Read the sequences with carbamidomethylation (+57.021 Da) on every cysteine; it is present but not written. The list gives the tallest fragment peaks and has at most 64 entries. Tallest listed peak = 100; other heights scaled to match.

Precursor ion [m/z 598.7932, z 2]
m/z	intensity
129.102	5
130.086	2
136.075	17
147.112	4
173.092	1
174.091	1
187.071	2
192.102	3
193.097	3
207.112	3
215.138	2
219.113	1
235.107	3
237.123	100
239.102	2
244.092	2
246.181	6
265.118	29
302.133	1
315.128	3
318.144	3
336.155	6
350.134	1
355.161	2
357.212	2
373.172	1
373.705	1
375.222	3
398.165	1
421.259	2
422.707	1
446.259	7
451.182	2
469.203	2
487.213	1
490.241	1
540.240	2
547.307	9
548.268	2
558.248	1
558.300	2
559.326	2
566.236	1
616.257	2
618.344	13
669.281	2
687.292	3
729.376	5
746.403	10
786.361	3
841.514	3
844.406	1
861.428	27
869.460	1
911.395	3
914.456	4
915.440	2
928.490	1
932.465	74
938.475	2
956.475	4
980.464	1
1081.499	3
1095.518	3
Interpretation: TYADQATAEVK - confident, 99%
Modified residues: none
Molecular formula: C51H81N13O20
Monoisotopic mass: 1195.5721 Da
Explained intensity: 86%
Backbone bonds with an ion: 10 of 10
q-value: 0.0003
Order not fixed by the main ion series: none
Fragment matches: 129.10 = y1-H2O; 130.09 = y1-NH3; 136.08 = imm Y; 147.11 = y1; 173.09 = internal-AT; 187.07 = internal-AD; 207.11 = internal-YA-CO; 235.11 = internal-YA; 237.12 = a2; 244.09 = internal-DQ; 246.18 = y2; 265.12 = b2; 302.13 = internal-TAE; 315.13 = internal-ADQ; 318.14 = b3-H2O; 336.16 = b3; 350.13 = internal-YAD; 357.21 = y3-H2O; 373.17 = internal-ATAE; 373.71 = y7^2; 375.22 = y3; 422.71 = y8-NH3^2; 446.26 = y4; 451.18 = b4; 547.31 = y5; 548.27 = y10^2; 618.34 = y6; 729.38 = y7-NH3; 746.40 = y7; 844.41 = y8-NH3; 861.43 = y8; 914.46 = y9-H2O; 915.44 = y9-NH3; 932.47 = y9

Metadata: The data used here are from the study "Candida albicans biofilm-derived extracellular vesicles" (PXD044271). The sample analysed here came from Candida albicans. Sample conditions: strain: SC5314; material: biofilm-derived extracellular vesicles; medium: RPMI 1640 with HEPES; time: 48 h biofilm growth. enzyme=trypsin. Instrument of acquisition: Q Exactive HF.